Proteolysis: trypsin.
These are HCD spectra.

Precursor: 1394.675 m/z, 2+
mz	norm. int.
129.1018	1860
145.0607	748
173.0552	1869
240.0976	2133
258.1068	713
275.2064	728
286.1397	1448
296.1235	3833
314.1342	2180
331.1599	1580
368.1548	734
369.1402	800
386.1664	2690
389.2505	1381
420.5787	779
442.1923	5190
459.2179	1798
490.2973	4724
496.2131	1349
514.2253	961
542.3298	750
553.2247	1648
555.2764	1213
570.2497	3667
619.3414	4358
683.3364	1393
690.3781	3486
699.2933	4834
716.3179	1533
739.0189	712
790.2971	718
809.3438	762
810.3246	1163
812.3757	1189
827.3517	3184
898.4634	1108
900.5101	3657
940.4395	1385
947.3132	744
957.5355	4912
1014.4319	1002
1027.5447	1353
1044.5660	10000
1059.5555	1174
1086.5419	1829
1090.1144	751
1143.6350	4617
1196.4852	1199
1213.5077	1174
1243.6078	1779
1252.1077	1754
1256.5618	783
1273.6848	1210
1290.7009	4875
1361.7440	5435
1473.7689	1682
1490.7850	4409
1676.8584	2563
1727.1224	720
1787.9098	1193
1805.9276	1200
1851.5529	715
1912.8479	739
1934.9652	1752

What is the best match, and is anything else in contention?
[+43.0058]-ELPSEQQEQWEAFVSGPLAETNKK
Probability: 99%
Alternative assignments: -

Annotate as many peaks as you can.
y1-18 (129.1018); a1 (145.0607); b1 (173.0552); int. EQ-18 (240.0976); int. EQ (258.1068); y2 (275.2064); b2 (286.1397); int. PSE-18 (296.1235); int. PSE (314.1342); int. EQQ-18 (368.1548); int. EQQ (386.1664); y3 (389.2505); int. PSEQ (442.1923); y4 (490.2973); int. QQEQ (514.2253); int. PSEQQ (570.2497); y5 (619.3414); y6 (690.3781); int. PSEQQE (699.2933); y8 (900.5101); y9 (957.5355); y10-17 (1027.5447); y10 (1044.5660); y19-18^2 (1086.5419); y11 (1143.6350); y22^2 (1252.1077); y12-17 (1273.6848); y12 (1290.7009); y13 (1361.7440); y14-17 (1473.7689); y14 (1490.7850); y15 (1676.8584); y16-17 (1787.9098)

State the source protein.
Serine/threonine-protein phosphatase 6 regulatory subunit 1 (PPP6R1, Q9UPN7), residues 493 to 516.

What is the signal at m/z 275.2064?
Identity of m/z 275.2064: y2 - the last 2 residues (KK), charge 1+.